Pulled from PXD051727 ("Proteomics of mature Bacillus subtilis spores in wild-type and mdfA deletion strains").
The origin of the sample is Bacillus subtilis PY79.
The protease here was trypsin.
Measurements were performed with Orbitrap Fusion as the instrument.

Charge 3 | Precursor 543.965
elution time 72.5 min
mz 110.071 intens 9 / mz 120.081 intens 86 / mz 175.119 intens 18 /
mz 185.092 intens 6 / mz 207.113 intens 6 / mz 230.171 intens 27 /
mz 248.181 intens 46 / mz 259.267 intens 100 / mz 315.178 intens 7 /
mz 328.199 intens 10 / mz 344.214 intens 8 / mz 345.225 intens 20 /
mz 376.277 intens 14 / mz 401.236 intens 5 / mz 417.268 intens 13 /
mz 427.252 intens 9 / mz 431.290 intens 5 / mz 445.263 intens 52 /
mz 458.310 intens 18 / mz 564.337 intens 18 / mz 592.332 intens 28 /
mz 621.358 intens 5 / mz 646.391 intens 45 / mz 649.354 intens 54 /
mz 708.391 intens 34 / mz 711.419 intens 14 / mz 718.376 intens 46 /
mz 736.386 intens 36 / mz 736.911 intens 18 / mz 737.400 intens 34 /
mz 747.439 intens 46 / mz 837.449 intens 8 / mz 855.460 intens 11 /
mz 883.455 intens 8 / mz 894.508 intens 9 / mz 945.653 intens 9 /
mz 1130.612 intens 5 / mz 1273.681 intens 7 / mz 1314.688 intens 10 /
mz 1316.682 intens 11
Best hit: [TMT6plex]-GGTFGSFTTSIGLR
ID confidence: very high, 99%
Other contenders: none
Theoretical neutral mass: 1628.8725 Da | Explained intensity: 66% | Cleavages seen: 10 of 13 | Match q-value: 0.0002 | Protein's organism: Bacillus subtilis | Residues the ladder does not order: G1-G2, T9-S10, G12-L13
Peak labels:
mz,ion
175.12,y(1)
345.23,y(3)
458.31,y(4)
646.39,y(6)
747.44,y(7)
894.51,y(8)
344.21,b(2)
445.26,b(3)
592.33,b(4)
649.35,b(5)
736.39,b(6)
883.46,b(7)
328.20,y(3)-NH3
427.25,b(3)-H2O
718.38,b(6)-H2O
417.27,a(3)
564.34,a(4)
621.36,a(5)
708.39,a(6)
855.46,a(7)
120.08,imm. F
230.17,cleaved tag